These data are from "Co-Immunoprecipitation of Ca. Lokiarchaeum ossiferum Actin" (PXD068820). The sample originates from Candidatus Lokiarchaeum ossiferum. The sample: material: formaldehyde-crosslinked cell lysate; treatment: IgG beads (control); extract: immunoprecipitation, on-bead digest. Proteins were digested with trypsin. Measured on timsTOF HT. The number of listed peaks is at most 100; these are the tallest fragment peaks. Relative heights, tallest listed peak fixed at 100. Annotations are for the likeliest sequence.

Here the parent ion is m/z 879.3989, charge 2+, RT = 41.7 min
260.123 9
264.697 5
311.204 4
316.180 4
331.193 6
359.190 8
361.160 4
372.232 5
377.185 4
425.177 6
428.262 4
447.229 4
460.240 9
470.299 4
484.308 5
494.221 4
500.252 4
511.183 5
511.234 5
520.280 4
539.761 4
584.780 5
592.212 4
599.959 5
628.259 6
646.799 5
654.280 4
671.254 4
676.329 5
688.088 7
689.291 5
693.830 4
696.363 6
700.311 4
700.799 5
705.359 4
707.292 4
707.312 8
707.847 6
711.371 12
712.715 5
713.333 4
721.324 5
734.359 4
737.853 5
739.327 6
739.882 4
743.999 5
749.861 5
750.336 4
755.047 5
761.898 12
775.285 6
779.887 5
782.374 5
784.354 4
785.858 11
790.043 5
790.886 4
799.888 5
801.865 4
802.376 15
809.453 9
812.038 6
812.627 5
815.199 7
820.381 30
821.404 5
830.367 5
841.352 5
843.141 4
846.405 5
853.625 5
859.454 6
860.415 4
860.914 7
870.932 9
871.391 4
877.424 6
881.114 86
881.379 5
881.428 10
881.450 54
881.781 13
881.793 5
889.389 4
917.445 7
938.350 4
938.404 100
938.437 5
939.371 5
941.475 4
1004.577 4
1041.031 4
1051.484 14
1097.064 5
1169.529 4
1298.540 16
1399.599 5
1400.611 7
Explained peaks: 841.352 is y6, 938.404 is y7, 1051.484 is y8, 1298.540 is y10, 1399.599 is y11, 700.311 is y11++, 260.123 is b3, 359.190 is b4, 460.240 is b5, 707.312 is b7, 820.381 is b8, 917.445 is b9, 689.291 is b7-H2O, 802.376 is b8-H2O, 1400.611 is y11 isotope
Suggested sequence: TSAVTSC(cam)LPYDIDC(cam)R 90%
Molecular formula: C72H116N20O27S2 | Theoretical neutral mass: 1756.7760 Da | Precursor mass error: +4.1 ppm | Intensity explained: 29% | Backbone bonds with an ion: 6 of 14 | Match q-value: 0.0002 | Taxon: Candidatus Lokiarchaeum | Observed mass: 1756.783 Da | Order taken from the database: T1-A3, S6-C7, Y10-R15